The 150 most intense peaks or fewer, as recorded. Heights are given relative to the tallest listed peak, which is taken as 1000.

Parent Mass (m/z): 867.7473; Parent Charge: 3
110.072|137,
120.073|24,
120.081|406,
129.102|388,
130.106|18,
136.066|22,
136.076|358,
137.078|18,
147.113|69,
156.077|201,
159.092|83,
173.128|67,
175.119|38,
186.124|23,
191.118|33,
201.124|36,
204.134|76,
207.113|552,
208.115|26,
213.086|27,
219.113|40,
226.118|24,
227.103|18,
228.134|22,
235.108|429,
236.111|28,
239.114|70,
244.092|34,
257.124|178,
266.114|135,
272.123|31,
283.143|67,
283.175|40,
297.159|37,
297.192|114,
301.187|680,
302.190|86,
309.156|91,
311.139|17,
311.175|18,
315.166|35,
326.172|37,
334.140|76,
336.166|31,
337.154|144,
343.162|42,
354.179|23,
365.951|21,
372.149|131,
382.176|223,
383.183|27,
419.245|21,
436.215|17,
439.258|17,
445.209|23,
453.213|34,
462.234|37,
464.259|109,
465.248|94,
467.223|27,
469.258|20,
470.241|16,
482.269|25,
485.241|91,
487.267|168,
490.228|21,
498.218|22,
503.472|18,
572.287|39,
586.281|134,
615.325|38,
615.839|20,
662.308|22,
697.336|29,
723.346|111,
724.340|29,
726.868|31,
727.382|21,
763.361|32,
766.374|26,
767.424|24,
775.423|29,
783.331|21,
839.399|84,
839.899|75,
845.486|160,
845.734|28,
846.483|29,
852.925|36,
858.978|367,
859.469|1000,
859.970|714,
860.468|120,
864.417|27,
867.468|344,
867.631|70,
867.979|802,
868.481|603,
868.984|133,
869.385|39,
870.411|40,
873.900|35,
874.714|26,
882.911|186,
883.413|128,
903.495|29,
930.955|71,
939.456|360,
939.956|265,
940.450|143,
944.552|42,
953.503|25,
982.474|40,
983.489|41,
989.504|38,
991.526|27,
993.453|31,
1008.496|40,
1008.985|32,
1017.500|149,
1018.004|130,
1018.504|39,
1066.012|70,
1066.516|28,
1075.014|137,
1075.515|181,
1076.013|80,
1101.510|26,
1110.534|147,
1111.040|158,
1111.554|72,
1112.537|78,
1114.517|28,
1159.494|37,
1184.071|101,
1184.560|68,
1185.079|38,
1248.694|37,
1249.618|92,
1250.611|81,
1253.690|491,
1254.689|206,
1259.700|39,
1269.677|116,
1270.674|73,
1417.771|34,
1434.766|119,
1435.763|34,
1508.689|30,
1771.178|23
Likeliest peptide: AYFADGVLSGEELHELFHTIDTH (high)
Mods: none; Calculated monoisotopic mass: 2600.2183 Da; Mass error: +0.7 ppm; Intensity explained: 40%; Protein match: N-terminal EF-hand calcium-binding protein 1 (NECAB1, Q8N987); Protein's organism: Homo sapiens
Interpreted peaks: 156.077 y(1); 257.124 y(2); 372.149 y(3); 485.241 y(4); 586.281 y(5); 723.346 y(6); 870.411 y(7); 983.489 y(8); 1112.537 y(9); 839.399 y(14) 2+; 882.911 y(15) 2+; 939.456 y(16) 2+; 1017.500 y(18) 2+; 1075.014 y(19) 2+; 1110.534 y(20) 2+; 1184.071 y(21) 2+; 235.108 b(2); 382.176 b(3); 453.213 b(4); 724.340 b(7); 239.114 y(2)-H2O; 467.223 y(4)-H2O; 873.900 y(15)-H2O 2+; 1066.012 y(19)-H2O 2+; 930.955 b(17)-H2O 2+; 207.113 a(2); 354.179 a(3); 173.128 internal LS-CO; 191.118 internal FA-CO; 201.124 internal LS; 219.113 internal FA; 244.092 internal ADG; 272.123 internal DGV; 283.143 internal YF-CO; 311.139 internal YF; 334.140 internal FAD; 343.162 internal ADGV; 110.072 H immonium; 120.081 F immonium; 136.076 Y immonium; 137.078 Y immonium iso1; 208.115 a(2) iso1; 236.111 b(2) iso1; 383.183 b(3) iso1; 839.899 y(14) 2+ iso1; 883.413 y(15) 2+ iso1; 939.956 y(16) 2+ iso1; 940.450 y(16) 2+ iso2; 1018.004 y(18) 2+ iso1; 1018.504 y(18) 2+ iso2; 1066.516 y(19)-H2O 2+ iso1; 1075.515 y(19) 2+ iso1; 1076.013 y(19) 2+ iso2; 1111.040 y(20) 2+ iso1
Apparently also in the isolation window: QGPAKPEVLSIQWPGK (2+), giving 147.113 y(1); 204.134 y(2); 301.187 y(3); 482.269 b(5); 487.267 y(4); 615.325 y(5); 1248.694 b(12); 1253.690 y(11); 1434.766 b(13)

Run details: The sample is from Homo sapiens. Fragmentation method: HCD.